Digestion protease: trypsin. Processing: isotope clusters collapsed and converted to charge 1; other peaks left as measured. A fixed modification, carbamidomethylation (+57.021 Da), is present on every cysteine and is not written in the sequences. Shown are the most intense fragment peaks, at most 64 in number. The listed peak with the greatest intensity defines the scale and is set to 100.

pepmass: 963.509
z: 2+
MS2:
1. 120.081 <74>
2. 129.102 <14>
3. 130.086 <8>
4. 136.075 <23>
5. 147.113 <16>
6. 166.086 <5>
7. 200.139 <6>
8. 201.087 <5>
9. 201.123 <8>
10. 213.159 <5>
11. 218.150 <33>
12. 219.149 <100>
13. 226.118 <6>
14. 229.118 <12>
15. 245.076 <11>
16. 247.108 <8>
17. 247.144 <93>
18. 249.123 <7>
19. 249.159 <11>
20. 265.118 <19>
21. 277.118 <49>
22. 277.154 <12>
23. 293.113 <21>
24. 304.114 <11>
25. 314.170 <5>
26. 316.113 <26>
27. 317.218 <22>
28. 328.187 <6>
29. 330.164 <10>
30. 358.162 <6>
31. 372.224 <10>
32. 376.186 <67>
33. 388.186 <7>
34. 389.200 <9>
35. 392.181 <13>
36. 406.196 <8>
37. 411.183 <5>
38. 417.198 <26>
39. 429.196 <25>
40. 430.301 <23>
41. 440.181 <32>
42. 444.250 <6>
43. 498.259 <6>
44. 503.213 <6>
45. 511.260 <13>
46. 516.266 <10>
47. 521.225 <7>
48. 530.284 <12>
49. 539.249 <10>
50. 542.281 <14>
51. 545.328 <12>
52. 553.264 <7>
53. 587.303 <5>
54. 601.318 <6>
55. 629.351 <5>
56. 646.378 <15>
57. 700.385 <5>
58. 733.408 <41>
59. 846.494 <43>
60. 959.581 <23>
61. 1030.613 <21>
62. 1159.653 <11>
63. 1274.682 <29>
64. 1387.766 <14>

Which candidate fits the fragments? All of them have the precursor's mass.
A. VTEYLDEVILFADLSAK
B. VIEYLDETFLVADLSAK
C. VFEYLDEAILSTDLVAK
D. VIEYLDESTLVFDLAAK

It is C, VFEYLDEAILSTDLVAK.

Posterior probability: 99%
Interpreted peaks:
219.149  a2
247.144  b2
120.081  F immonium
376.186  b3
277.118  int(FE)
846.494  y8
733.408  y7
218.150  y2
440.181  int(FEY)
1274.682  y12
316.113  int(DEA)
417.198  int(LSTD)
429.196  int(LDEA)
959.581  y9
136.075  Y immonium
430.301  y4
317.218  y3
1030.613  y10
293.113  int(EY)
265.118  int(EY-28)
147.113  y1
646.378  y6
1387.766  y13
129.102  y1-18
392.181  int(YLD)
277.154  int(YL)
229.118  int(LD)
545.328  y5
245.076  int(DE)
304.114  int(STD)
249.159  int(YL-28)
1159.653  y11
539.249  b4
330.164  int(TDL)
406.196  int(EYL)
201.123  y2-17
130.086  y1-17
521.225  int(EYLD)
388.186  int(EYL-18)
553.264  int(FEYL)
249.123  int(FE-28)
358.162  int(LDE)
328.187  int(DLV)
200.139  y2-18
213.159  int(LV)
629.351  y6-17
314.170  int(EAI)
201.087  int(EA)